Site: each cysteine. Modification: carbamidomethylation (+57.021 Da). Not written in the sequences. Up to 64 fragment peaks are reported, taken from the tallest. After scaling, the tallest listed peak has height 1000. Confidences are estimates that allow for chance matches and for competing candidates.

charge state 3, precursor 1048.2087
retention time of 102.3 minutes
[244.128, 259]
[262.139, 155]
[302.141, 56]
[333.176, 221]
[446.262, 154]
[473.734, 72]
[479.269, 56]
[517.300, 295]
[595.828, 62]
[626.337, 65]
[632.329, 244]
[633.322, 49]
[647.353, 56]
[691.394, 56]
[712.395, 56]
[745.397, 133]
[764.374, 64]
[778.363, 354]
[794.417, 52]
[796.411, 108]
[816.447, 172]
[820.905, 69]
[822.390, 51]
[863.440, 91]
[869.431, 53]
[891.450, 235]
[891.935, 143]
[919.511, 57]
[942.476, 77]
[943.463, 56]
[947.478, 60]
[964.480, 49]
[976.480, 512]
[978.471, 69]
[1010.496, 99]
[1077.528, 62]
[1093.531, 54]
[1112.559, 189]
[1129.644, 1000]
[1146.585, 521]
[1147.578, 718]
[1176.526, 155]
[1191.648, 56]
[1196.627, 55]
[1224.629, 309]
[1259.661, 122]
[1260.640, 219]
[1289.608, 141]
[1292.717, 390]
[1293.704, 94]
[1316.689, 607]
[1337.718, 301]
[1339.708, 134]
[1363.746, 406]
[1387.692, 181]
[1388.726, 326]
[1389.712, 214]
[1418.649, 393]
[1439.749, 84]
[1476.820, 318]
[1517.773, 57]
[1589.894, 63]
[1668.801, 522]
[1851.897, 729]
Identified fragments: 262.139 is y2+ +DK, 333.176 is y3+ +A, 446.262 is y4+ +L, 517.300 is y5+ +A, 632.329 is y6+ +D, 745.397 is y7+ +L, 816.447 is y8+ +A, 976.480 is y9+ +C, 1146.585 is y11+ +VA, 1259.661 is y12+ +L, 1316.689 is y13+ +G, 626.337 is b5+, 794.417 is b7+ +PA, 1010.496 is b9+ +SE, 1224.629 is b11+ +TL, 1337.718 is b12+ +L, 942.476 is b18++, 244.128 is y2-H2O+, 863.440 is b8-H2O+, 1093.531 is b10-H2O+, 869.431 is b16-H2O++, 479.269 is internal PPRQ, 1147.578 is y11+ isotope
Best candidate: FPPRQPASETLLTSTEAGLVACALDALADK, 99%
Modifications: only the fixed ones
Theoretical neutral mass: 3141.6016 Da
Explained intensity: 41%
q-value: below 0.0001
Residues whose order the peaks leave open: F1-Q5, P6-A7, S8-E9, T10-L11, T13-A17, V20-A21, D29-K30

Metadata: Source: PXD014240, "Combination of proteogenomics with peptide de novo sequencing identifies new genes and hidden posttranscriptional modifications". The biological source of the sample is Sordaria macrospora. Conditions of this sample: strain: R19027 (wild type); genotype: wild type; genome: PRJNA391581; material: mycelium; time: 7 days; medium: BMM liquid medium; method: trypsin digestion, pH 8. Cleavage enzyme: trypsin.